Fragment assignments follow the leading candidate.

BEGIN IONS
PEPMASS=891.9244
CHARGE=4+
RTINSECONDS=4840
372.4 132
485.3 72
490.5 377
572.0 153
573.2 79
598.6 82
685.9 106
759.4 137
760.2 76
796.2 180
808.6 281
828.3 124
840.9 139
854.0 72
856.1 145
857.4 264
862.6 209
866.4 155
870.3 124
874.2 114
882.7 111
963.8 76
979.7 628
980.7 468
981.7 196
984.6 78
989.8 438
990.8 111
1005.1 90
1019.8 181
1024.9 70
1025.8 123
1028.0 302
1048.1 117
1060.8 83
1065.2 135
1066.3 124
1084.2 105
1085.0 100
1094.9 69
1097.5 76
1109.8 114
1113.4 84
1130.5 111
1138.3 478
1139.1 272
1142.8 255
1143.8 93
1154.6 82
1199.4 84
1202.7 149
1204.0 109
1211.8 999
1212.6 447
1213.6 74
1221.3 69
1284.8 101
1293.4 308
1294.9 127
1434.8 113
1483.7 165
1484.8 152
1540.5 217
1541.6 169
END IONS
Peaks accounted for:
y4+: 372.4
y5+: 485.3
y6+: 598.6
y9+: 882.7
y10+: 979.7
y10++: 490.5
y11+: 1142.8
y11++: 572.0
y19++: 1060.8
b14++: 796.2
b18++: 1028.0
b19++: 1109.8
b20++: 1138.3
b21++: 1211.8
b22++: 1293.4
b26++: 1483.7
b27++: 1540.5
y8-NH3+: 808.6
b21-H2O++: 1202.7
a7+: 857.4
y10+ M+1: 980.7
y11+ M+1: 1143.8
Best match: LYDVC(+57.02)PHVSDSGLFFDDSYGFYPGQVLIGPAK at M+1 (80%)
Observed mass: 3563.668 Da (M+1 peak)

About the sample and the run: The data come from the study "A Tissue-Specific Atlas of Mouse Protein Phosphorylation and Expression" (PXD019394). The sample was taken from Mus musculus. Experimental condition: run type: fraction series; material: brain; extract: whole proteome, in-gel tryptic digest; fraction: 3. Cleaved with trypsin. Run on LTQ Orbitrap, fragmented with CID. Fragments were measured at unit resolution, so match them within 0.5 m/z.